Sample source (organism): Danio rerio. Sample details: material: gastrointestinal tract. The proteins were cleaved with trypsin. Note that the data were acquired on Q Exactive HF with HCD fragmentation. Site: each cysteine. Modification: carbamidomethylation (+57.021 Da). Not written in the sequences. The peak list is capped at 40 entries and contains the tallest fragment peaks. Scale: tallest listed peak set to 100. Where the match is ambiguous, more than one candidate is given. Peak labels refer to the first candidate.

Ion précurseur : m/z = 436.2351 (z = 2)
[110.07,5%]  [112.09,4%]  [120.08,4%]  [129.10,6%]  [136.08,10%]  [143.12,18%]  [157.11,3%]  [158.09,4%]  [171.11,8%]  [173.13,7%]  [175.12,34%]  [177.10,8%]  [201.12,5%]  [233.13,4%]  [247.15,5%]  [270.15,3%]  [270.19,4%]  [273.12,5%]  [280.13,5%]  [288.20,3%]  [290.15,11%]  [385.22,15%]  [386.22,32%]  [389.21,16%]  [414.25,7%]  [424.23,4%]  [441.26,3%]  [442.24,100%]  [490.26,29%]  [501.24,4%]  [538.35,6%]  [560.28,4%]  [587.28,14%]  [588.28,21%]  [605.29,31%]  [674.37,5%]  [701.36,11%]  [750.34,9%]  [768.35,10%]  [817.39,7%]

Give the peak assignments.
175.12: y(1)
386.22: y(3)
501.24: y(4)
588.28: y(5)
701.36: y(6)
171.11: b(2)
157.11: y(1)-H2O
158.09: y(1)-NH3
143.12: a(2)
112.09: R-NH3 immonium

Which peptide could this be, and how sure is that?
GLLSDPNR
Est. probability: 99%
Looks chimeric with: RLNGPYDTVDR, 3+, precursor 435.89. Ions: b(2) 270.19, y(2) 290.15, y(3) 389.21, b(4) 441.26, y(4) 490.26, y(5) 605.29, y(6) 768.35